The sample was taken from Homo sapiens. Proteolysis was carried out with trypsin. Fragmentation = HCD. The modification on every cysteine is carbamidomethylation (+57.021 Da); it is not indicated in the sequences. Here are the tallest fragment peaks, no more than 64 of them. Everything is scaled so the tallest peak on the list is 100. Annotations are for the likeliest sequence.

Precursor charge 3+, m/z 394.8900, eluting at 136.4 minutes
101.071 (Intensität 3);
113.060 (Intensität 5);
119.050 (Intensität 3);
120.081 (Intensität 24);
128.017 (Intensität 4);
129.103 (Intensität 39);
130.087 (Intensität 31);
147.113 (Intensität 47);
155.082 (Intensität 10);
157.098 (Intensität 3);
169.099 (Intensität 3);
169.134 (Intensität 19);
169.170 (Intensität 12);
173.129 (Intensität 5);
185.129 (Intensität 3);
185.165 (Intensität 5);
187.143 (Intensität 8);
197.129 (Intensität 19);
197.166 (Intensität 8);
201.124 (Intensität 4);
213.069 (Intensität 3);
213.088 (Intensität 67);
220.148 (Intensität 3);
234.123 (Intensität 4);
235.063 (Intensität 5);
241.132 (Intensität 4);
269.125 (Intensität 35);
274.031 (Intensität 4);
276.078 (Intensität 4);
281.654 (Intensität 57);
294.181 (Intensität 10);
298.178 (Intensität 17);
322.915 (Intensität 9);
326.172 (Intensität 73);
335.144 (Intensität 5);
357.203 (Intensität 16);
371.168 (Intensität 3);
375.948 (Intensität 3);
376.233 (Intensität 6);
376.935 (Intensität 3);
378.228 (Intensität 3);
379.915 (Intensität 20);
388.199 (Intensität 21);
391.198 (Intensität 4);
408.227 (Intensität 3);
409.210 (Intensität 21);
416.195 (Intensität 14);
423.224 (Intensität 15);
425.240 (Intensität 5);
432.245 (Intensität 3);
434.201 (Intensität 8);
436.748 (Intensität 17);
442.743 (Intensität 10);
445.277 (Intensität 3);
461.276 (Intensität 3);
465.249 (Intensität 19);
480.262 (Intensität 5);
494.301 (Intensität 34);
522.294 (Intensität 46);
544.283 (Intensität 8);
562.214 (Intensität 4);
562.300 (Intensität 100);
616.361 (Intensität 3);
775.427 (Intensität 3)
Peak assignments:
147.113  y1 +K
408.227  y3 +NF
465.249  y4 +G
562.300  y5 +P
281.654  y5(2+)
197.129  b2 +PV
294.181  b3 +P
409.210  b4 +D
522.294  b5 +L
129.103  y1-H2O
130.087  y1-NH3
391.198  b4-H2O
169.134  a2
494.301  a5
155.082  internal PG
213.088  internal PD
269.125  internal PGN
326.172  internal PDL
416.195  internal PGNF
425.240  internal VPDL
120.081  F immonium
Call: PVPDLVPGNFK
Confidence: near certain, 99%
PTMs: none
Formula: C56H87N13O15
Theoretical neutral mass: 1181.6445 Da
Explained intensity: 70%
Taxon: Homo sapiens
Observed mass: 1181.648 Da